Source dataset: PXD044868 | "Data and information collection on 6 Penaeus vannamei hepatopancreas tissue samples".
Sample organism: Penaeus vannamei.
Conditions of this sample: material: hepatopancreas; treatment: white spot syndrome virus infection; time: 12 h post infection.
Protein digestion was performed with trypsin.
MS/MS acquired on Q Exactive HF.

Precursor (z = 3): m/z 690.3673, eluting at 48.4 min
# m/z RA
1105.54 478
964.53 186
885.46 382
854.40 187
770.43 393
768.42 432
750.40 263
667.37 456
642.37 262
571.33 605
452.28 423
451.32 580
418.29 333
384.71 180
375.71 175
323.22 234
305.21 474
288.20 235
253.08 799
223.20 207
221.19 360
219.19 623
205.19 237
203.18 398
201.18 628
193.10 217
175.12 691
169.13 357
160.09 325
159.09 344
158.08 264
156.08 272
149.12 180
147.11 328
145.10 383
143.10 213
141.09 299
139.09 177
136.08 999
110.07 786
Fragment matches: y1 (175.12) | y4 (571.33) | y5 (642.37) | y6 (770.43) | y7 (885.46) | y9 (1105.54) | b1 (452.28) | b3 (667.37) | b4 (768.42) | b6 (964.53) | b4-H2O (750.40) | imm(Y) (136.08) | imm(W) (159.09)
First choice: [iTRAQ8plex]-FTNTPVGYDQAPLWR, probability 99%
Chemical formula: C89[13C]7H141N24[15N]O26
Calculated mass: 2068.0685 Da
Error: +5.6 ppm
Backbone bonds with an ion: 9 of 14
Protein's organism: Penaeus vannamei
Cleavage: one end was not made by the enzyme
Stretches of unproven order: T2-N3, P5-V6, G7-Y8, P12-W14